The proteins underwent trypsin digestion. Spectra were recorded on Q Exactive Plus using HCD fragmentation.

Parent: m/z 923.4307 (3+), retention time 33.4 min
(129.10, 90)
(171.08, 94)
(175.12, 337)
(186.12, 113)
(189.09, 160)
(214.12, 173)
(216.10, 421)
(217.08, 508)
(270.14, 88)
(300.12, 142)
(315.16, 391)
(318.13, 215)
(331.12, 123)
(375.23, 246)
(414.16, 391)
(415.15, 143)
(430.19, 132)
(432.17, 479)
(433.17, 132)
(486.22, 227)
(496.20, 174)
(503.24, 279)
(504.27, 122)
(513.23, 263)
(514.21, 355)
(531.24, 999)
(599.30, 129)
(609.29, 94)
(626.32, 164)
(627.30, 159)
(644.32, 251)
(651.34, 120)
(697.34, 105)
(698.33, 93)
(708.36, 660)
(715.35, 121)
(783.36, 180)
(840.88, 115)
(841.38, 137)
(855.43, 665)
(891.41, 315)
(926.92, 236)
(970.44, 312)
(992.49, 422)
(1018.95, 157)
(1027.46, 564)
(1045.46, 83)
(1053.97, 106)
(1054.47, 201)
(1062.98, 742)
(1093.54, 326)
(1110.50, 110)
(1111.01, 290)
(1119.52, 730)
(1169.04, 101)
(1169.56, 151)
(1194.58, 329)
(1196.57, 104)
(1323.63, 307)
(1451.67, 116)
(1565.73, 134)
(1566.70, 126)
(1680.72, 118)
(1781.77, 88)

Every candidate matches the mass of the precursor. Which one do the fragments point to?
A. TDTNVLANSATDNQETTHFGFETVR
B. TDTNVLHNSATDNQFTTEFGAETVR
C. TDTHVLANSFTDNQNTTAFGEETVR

A, namely TDTNVLANSATDNQETTHFGFETVR. Totals of matched b and y ions: 27 for A, 11 for B and 5 for C.

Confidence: 0.99
Interpreted peaks: 175.12 [y1] | 186.12 [int NV-CO] | 189.09 [a2] | 214.12 [int NV] | 216.10 [int TN] | 217.08 [b2] | 300.12 [b3-H2O] | 315.16 [int TNV] | 318.13 [b3] | 331.12 [int DTN] | 375.23 [y3] | 414.16 [b4-H2O] | 415.15 [b4-NH3] | 430.19 [int DTNV] | 432.17 [b4] | 503.24 [a5] | 504.27 [y4] | 513.23 [b5-H2O] | 514.21 [b5-NH3] | 531.24 [b5] | 626.32 [b6-H2O] | 627.30 [b6-NH3] | 644.32 [b6] | 651.34 [y5] | 697.34 [b7-H2O] | 698.33 [b7-NH3] | 708.36 [y6] | 715.35 [b7] | 783.36 [y13++] | 840.88 [y14++] | 841.38 [y14++ 13C] | 855.43 [y7] | 891.41 [y15++] | 926.92 [y16++] | 970.44 [y17++] | 992.49 [y8] | 1018.95 [y18-NH3++] | 1027.46 [y18++] | 1053.97 [y19-H2O++] | 1054.47 [y19-NH3++] | 1062.98 [y19++] | 1093.54 [y9] | 1110.50 [y20-H2O++] | 1111.01 [y20-NH3++] | 1119.52 [y20++] | 1169.04 [y21++] | 1194.58 [y10] | 1323.63 [y11] | 1451.67 [y12] | 1565.73 [y13]